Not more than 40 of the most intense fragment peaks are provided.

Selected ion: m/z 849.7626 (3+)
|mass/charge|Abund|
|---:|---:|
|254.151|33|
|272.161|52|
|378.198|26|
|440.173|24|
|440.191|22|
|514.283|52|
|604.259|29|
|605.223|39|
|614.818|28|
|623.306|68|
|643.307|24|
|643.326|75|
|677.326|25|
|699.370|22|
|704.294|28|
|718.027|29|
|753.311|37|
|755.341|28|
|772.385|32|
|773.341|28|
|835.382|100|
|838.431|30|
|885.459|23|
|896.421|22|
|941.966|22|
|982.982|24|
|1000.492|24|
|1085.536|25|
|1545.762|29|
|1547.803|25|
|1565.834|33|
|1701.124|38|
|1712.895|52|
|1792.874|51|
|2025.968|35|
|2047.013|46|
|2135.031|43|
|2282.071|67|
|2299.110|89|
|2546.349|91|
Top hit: AVTIEEIENIERPAFPDTGSM(+15.99)VL, 90%
Modifications: oxidation on M21
Chemical formula: C111H179N27O39S
Theoretical neutral mass: 2546.2574 Da
Precursor mass error: +3.4 ppm
Matched intensity: 45%
Bond coverage: 10 of 22
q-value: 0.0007
Peptide ends: one end was not made by the enzyme
Order taken from the database: A1-T3, I4-E5, N9-R12, P13-A14, P16-D17, T18-S20, M21-L23
Peak assignments:
835.382 y8
2299.110 b21-H2O
643.326 b6
623.306 y6
1712.895 b15
514.283 b5
272.161 b3
605.223 int(PDTGSM(+15.99))
254.151 b3-H2O
1565.834 b14
1085.536 b20++
1547.803 b14-H2O
885.459 b8
896.421 y16++
699.370 b12++

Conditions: Species of origin: Arabidopsis thaliana. Digestion was done with chymotrypsin.